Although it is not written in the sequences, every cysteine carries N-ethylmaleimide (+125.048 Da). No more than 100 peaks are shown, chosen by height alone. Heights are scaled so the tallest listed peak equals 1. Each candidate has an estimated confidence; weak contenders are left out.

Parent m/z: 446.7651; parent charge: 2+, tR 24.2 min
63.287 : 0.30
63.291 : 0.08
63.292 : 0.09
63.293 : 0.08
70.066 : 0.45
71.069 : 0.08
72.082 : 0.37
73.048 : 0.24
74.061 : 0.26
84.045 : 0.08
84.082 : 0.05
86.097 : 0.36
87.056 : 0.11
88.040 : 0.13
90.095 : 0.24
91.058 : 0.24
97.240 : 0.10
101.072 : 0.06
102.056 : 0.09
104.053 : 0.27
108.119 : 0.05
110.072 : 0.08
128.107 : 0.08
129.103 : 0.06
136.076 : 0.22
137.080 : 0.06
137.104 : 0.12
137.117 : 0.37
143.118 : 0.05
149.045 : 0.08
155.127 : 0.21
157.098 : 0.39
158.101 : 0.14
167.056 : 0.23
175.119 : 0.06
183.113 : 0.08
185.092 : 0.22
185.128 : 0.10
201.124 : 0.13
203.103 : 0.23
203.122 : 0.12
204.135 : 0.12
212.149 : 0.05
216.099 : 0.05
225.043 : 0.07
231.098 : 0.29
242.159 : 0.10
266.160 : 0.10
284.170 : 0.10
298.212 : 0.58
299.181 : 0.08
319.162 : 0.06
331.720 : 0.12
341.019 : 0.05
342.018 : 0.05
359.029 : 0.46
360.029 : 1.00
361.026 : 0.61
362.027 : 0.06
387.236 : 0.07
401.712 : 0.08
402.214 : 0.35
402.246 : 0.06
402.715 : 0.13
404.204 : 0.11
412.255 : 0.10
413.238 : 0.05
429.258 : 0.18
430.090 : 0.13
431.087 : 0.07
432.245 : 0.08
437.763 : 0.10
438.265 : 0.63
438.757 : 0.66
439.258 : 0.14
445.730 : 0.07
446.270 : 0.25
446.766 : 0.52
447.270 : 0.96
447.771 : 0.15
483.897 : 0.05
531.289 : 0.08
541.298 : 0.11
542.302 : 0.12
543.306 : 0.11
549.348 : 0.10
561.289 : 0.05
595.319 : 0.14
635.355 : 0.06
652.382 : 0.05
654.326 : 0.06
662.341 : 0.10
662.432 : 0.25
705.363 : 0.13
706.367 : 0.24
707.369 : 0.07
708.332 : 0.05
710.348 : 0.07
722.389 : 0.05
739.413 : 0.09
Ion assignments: a1 = 74.061; immonium E-H2O = 84.045; immonium L/I = 86.097; immonium D = 88.040; immonium E = 102.056; y1 = 185.128; a2 = 203.103; b2 = 231.098; y2 = 298.212; y5^2 = 331.720; y6-H2O^2 = 387.236; y3 = 413.238; precursor-H2O^2 = 437.763; precursor^2 = 446.766; y4 = 549.348; b5 = 595.319; y5 = 662.432
Peptide matches: {"TELK[Label:13C(6)15N(2)]DIR[Label:13C(6)15N(4)]": 0.55}
Observed mass: 891.516 Da

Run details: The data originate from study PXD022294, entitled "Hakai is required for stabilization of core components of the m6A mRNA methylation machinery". Taxon: Drosophila melanogaster. Sample details: strain: S2R+; material: cells; silac mix: Hakai knockdown (heavy) vs lacZ control knockdown (light), forward. The protease here was trypsin. Note that the data were acquired on Q Exactive Plus with HCD fragmentation.